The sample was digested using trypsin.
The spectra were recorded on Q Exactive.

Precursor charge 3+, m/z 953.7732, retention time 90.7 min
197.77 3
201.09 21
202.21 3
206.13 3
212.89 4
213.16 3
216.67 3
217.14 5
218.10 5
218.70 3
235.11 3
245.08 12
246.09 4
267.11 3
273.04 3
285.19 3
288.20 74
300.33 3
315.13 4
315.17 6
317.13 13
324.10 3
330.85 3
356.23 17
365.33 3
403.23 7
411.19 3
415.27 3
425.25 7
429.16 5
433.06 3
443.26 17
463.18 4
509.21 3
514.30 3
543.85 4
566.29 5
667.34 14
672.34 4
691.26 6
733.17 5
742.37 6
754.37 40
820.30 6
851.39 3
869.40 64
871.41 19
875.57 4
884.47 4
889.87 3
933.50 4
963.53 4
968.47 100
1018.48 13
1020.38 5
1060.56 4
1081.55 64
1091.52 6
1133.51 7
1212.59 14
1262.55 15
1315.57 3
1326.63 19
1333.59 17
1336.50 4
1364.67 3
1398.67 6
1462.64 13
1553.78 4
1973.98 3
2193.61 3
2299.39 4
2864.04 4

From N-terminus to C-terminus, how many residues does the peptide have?
It has 26 residues.

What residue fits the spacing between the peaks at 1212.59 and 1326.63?
The two peaks differ by 114.04; this matches asparagine (N), residue mass 114.04.

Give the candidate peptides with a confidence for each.
KGGLSPSDEFDEAEANMIVDSTYDLR
Certainty: firm

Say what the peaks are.
201.09 is int EA, 213.16 is int IV, 218.10 is int NM-CO, 245.08 is int DE, 246.09 is int NM, 288.20 is y2, 315.13 is int EAN, 315.17 is int GGLS, 317.13 is int ANM, 356.23 is b4, 403.23 is y3, 415.27 is a5, 425.25 is b5-H2O, 429.16 is int PSDE, 443.26 is b5, 463.18 is int FDEA, 566.29 is y4, 667.34 is y5, 691.26 is int PSDEFD, 742.37 is b8, 754.37 is y6, 851.39 is y7-H2O, 869.40 is y7, 871.41 is b9, 968.47 is y8, 1018.48 is b10, 1081.55 is y9, 1133.51 is b11, 1212.59 is y10, 1262.55 is b12, 1315.57 is b13-H2O, 1326.63 is y11, 1333.59 is b13, 1462.64 is b14

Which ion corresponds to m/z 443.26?
The signal at m/z 443.26 is annotated b5: the first 5 residues (KGGLS), charge 1+.

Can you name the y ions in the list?
y2, y3, y4, y5, y6, y7, y8, y9, y10 and y11.